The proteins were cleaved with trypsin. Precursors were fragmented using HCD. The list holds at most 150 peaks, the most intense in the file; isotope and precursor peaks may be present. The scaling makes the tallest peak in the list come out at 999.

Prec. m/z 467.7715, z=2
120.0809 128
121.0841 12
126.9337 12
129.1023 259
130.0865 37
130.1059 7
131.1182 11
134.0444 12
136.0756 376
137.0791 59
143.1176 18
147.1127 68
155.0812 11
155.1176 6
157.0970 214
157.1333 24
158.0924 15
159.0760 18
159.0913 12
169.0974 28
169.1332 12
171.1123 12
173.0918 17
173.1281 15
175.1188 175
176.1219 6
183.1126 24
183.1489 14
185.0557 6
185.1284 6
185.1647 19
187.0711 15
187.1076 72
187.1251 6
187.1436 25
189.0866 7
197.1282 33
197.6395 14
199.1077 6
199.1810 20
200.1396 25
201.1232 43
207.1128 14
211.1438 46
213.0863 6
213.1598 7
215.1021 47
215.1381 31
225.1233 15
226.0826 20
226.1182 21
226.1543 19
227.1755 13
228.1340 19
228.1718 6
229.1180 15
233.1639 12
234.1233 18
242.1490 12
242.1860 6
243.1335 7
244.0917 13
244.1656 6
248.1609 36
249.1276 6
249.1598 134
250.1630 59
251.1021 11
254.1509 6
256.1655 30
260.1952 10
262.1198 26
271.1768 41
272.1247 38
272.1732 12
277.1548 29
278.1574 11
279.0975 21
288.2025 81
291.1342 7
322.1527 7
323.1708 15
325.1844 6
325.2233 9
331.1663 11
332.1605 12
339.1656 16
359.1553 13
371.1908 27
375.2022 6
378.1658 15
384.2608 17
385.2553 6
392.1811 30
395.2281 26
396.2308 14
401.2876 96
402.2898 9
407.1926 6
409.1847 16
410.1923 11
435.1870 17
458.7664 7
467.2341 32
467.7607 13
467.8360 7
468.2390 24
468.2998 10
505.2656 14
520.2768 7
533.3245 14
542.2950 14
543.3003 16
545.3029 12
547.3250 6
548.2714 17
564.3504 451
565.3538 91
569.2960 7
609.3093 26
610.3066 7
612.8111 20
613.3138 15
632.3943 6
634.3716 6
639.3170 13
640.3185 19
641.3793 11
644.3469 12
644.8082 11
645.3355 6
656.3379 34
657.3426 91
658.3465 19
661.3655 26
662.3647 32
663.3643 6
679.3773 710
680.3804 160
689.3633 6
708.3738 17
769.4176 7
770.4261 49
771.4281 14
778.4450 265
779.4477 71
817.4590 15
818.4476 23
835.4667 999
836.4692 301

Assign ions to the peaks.
| m/z | ion |
|---|---|
| 835.4667 | y_7 |
| 679.3773 | y_5 |
| 564.3504 | y_4 |
| 136.0756 | imm Y |
| 836.4692 | y_7 iso1 |
| 778.4450 | y_6 |
| 129.1023 | a_2 |
| 157.0970 | b_2 |
| 175.1188 | y_1 |
| 680.3804 | y_5 iso1 |
| 249.1598 | int(YL-28) |
| 401.2876 | y_3 |
| 565.3538 | y_4 iso1 |
| 288.2025 | y_2 |
| 187.1076 | int(VD-28) |
| 779.4477 | y_6 iso1 |
| 137.0791 | imm Y iso1 |
| 215.1021 | int(VD) |
| 271.1768 | y_2-17 |
| 272.1247 | int(GVD) |
| 256.1655 | b_3 |
| 392.1811 | int(DYL) |
| 277.1548 | int(YL) |
| 371.1908 | b_4 |
| 661.3655 | y_5-18 |
| 818.4476 | y_7-17 |
| 279.0975 | int(DY) |
| 199.1810 | int(LL-28) |
| 435.1870 | int(GVDY) |
| 384.2608 | y_3-17 |
| 817.4590 | y_7-18 |
| 378.1658 | int(VDY) |
| 158.0924 | y_1-17 |
| 505.2656 | int(DYLL) |
| 227.1755 | int(LL) |
| 251.1021 | int(DY-28) |
| 278.1574 | int(YL) iso1 |
| 402.2898 | y_3 iso1 |
| 458.7664 | prec-18^2 |
| 130.1059 | a_2 iso1 |
| 228.1718 | a_3 |
| 176.1219 | y_1 iso1 |
| 547.3250 | y_4-17 |

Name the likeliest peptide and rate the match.
VGVDYLLR (prob. 99%)

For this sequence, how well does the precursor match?
We calculate m/z 467.7715, so the error is +0.1 ppm.

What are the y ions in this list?
y1, y2, y3, y4, y5, y6 and y7.